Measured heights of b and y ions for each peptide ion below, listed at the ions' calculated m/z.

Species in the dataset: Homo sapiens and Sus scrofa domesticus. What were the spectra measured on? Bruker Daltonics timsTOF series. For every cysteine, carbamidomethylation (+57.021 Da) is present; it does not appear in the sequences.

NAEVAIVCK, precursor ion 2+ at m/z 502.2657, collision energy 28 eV
315.130	548	b3+
406.212	370	y3+
485.235	733	b5+
519.296	564	y4+
590.333	999	y5+
689.401	846	y6+
818.444	500	y7+

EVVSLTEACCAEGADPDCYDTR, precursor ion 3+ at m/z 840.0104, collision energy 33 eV
276.167	347	y2+
328.187	493	b3+
391.194	414	y3+
415.219	360	b4+
463.687	999	y7++
521.201	554	y8++
528.303	317	b5+
554.257	268	y4+
556.719	573	y9++
585.230	353	y10++
629.350	420	b6+
649.751	439	y11++
685.270	317	y12++
714.288	408	y5+
758.393	323	b7+
829.430	292	b8+
845.301	116	y14++
880.819	554	y15++
926.367	311	y7+
945.340	311	y16++
989.461	591	b9+
995.864	329	y17++
1041.394	366	y8+
1095.922	408	y19++
1112.431	347	y9+
1145.456	353	y20++
1169.453	700	y10+
1298.495	152	y11+
1349.571	250	b12+

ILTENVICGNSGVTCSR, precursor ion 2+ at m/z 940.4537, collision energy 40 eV
262.151	712	y2+
422.182	749	y3+
457.266	509	b4+
523.229	481	y4+
571.309	564	b5+
622.298	333	y5+
670.377	629	b6+
679.319	444	y6+
766.351	564	y7+
783.461	694	b7+
880.394	462	y8+
937.416	999	y9+
1000.513	407	b9+
1097.446	537	y10+
1114.556	426	b10+
1201.588	231	b11+
1210.530	509	y11+
1357.678	185	b13+
1423.642	490	y13+

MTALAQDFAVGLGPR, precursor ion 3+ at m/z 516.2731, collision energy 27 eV
329.193	999	y3+
417.217	766	b4+
442.277	232	y4+
488.254	591	b5+
499.299	779	y5+
598.367	735	y6+
616.312	346	b6+
669.404	748	y7+
731.339	502	b7+
816.473	383	y8+
878.408	295	b8+
931.500	138	y9+
949.445	251	b9+
1105.535	63	b11+

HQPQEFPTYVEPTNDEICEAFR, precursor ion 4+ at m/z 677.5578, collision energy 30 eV
246.122	215	b4++
266.125	237	b2+
322.187	178	y2+
393.224	481	y3+
398.195	326	y6++
491.236	466	b4+
522.267	281	y4+
564.759	614	b9++
614.293	999	b10++
620.279	363	b5+
627.775	562	y10++
682.298	621	y5+
740.822	821	y12++
767.347	762	b6+
795.382	451	y6+
871.888	807	y14++
924.424	67	y7+
956.921	429	b16++
965.448	437	b8+
970.938	555	y16++
1039.451	459	y8+
1128.511	592	b9+
1351.595	170	y11+
1356.622	148	b11+
1480.637	74	y12+

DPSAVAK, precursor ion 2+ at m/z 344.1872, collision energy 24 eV
218.150	970	y2+
300.119	742	b3+
388.255	856	y4+
475.287	999	y5+
572.340	771	y6+